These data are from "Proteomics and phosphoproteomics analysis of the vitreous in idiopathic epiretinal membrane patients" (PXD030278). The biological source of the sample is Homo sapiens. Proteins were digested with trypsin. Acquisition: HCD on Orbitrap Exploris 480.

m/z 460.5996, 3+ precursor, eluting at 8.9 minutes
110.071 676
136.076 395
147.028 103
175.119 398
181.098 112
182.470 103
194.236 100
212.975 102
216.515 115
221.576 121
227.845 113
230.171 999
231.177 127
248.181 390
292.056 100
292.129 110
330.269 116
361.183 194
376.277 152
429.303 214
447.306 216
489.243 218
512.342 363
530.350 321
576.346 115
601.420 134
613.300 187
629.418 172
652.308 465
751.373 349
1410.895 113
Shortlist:
* K[TMT6plex]ATVVYQGER, probability 98%
Mods: a TMT 6/10/11-plex tag on K1
Calculated mass: 1378.7772 Da
Cleavages seen: 7 of 9
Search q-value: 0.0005
Protein's organism: Homo sapiens
Neutral mass: 1378.777 Da
Residues whose order the peaks leave open: K1-A2, G8-E9
Peak labels:
136.076 immonium Y
175.119 y1+
181.098 y3++
230.171 tag ion
292.129 int. YQ
330.269 a1+
361.183 y3+
429.303 b2+
489.243 y4+
512.342 b3-H2O+
530.350 b3+
601.420 a4+
629.418 b4+
652.308 y5+
751.373 y6+